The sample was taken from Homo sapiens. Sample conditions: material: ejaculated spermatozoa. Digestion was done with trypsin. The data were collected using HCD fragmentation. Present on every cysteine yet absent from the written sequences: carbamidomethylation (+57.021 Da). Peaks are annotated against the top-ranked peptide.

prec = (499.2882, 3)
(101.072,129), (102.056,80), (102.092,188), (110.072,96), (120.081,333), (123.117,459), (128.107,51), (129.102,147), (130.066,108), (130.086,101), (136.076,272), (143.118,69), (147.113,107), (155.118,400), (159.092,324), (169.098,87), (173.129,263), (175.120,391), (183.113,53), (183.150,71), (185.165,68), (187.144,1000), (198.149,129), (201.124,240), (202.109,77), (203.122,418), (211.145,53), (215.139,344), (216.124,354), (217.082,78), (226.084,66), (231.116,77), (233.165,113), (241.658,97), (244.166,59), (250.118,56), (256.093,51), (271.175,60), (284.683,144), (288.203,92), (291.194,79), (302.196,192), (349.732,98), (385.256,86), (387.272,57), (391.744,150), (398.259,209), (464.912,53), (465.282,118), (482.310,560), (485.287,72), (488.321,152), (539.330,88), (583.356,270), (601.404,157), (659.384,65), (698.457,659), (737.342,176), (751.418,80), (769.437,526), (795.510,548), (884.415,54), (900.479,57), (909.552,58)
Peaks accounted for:
ion	m/z
y1 +R	175.120
y2 +I	288.203
y3 +V	387.272
y4 +T	488.321
y5 +L	601.404
y6 +P	698.457
y6(2+)	349.732
y7 +P	795.510
y7(2+)	398.259
y8 +N	909.552
b2 +TL	215.139
y2-NH3	271.175
a2	187.144
E immonium	102.056
Plausible peptides:
* TLVGSENPPLTVIR | 99%
PTMs: none | Monoisotopic mass: 1494.8406 Da | Precursor mass error: +1.5 ppm | From protein: Ras GTPase-activating-like protein IQGAP2 (IQGAP2, Q13576) | Measured neutral mass: 1494.843 Da | Order taken from the database: T1-L2, V3-E6